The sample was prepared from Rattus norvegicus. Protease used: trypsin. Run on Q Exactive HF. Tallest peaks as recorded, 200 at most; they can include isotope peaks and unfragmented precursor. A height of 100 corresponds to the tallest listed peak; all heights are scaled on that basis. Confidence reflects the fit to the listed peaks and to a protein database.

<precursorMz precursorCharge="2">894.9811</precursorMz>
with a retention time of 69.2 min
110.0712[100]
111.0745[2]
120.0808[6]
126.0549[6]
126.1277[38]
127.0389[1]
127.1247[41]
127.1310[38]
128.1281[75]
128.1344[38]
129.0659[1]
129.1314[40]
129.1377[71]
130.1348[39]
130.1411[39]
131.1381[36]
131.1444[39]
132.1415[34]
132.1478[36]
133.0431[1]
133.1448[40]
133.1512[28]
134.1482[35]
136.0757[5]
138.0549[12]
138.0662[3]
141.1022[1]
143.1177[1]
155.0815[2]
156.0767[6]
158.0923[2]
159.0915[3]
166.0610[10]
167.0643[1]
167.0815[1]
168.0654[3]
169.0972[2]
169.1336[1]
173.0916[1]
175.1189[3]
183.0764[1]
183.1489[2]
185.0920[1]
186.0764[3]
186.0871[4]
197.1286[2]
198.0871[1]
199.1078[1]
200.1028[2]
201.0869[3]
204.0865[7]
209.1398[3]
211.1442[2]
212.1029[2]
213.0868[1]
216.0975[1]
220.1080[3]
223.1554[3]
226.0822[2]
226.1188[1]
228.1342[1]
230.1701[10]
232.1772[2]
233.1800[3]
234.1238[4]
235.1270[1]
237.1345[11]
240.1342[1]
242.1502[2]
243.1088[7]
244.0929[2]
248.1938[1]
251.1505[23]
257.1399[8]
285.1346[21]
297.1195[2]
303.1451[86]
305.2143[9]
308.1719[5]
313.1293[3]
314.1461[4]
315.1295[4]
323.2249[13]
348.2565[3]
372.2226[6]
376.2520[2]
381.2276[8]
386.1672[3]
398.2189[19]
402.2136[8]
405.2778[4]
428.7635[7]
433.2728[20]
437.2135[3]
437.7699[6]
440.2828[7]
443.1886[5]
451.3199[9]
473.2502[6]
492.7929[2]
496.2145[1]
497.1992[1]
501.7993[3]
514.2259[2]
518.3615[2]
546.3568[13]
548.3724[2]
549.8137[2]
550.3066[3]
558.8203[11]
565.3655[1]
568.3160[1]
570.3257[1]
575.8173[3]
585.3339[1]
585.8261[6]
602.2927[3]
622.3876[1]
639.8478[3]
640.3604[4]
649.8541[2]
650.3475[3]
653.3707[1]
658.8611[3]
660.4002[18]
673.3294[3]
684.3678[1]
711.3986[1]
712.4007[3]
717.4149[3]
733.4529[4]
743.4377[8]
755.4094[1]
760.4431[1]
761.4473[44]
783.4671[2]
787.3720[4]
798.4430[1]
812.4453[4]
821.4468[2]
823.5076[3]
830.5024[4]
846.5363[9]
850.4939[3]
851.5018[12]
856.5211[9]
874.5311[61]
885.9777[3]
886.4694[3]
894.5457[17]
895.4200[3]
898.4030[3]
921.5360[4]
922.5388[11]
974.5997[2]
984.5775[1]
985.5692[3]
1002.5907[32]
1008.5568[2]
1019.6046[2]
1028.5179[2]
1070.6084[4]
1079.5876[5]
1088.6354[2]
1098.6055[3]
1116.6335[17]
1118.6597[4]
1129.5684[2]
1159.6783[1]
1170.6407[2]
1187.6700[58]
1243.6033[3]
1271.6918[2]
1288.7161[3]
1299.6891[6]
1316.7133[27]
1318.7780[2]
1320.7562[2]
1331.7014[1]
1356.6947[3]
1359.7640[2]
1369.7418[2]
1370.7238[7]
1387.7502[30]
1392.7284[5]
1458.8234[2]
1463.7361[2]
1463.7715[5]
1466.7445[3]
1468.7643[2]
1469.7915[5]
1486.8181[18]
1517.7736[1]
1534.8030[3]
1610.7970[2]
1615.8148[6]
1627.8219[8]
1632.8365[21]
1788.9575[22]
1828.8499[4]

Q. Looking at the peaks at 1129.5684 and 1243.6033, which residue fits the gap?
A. Delta = 114.0349; match: asparagine (N) (residue mass 114.0429).

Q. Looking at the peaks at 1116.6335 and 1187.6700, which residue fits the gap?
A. For a gap of 71.0365, the match is alanine (A), with residue mass 71.0371.

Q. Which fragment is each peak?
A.
  110.0712 imm(H)
  111.0745 imm(H) isotope
  120.0808 imm(F)
  126.1277 reporter
  127.1247 reporter
  127.1310 reporter
  128.1281 reporter
  128.1344 reporter
  129.1314 reporter
  129.1377 reporter
  130.1348 reporter
  130.1411 reporter
  131.1381 reporter
  131.1444 reporter
  132.1415 reporter
  132.1478 reporter
  133.1448 reporter
  133.1512 reporter
  134.1482 reporter
  158.0923 int(NA-CO)
  173.0916 int(AE-CO)
  183.0764 int(AE-H2O)
  186.0871 int(NA)
  198.0871 int(NT-H2O)
  201.0869 int(AE)
  209.1398 int(VH-CO)
  216.0975 int(NT)
  228.1342 int(LN)
  237.1345 int(VH)
  242.1502 int(IQ)
  243.1088 int(QN)
  285.1346 y2-H2O
  297.1195 int(NAE-H2O)
  303.1451 y2
  305.2143 tag ion
  308.1719 int(AVH)
  314.1461 int(QNA)
  315.1295 int(NAE)
  386.1672 int(NAEA)
  402.2136 y3
  405.2778 a1
  433.2728 b1
  437.2135 int(EAVH)
  443.1886 int(QNAE)
  473.2502 y4
  518.3615 a2
  546.3568 b2
  602.2927 y5
  660.4002 b3
  673.3294 y6
  733.4529 a4
  743.4377 b4-H2O
  761.4473 b4
  787.3720 y7
  812.4453 b12++
  846.5363 a5
  856.5211 b5-H2O
  874.5311 b5
  885.9777 parent-H2O++
  886.4694 parent-NH3++
  898.4030 y8-NH3
  974.5997 a6
  984.5775 b6-H2O
  985.5692 b6-NH3
  1002.5907 b6
  1028.5179 y9
  1088.6354 a7
  1116.6335 b7
  1129.5684 y10
  1159.6783 a8
  1170.6407 b8-NH3
  1187.6700 b8
  1243.6033 y11
  1288.7161 a9
  1299.6891 b9-NH3
  1316.7133 b9
  1356.6947 y12
  1369.7418 b10-H2O
  1370.7238 b10-NH3
  1387.7502 b10
  1458.8234 a11
  1469.7915 b11-NH3
  1486.8181 b11
  1788.9575 parent

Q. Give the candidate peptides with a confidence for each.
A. (tmtpro)-QLNTIQNAEAVHF [99%]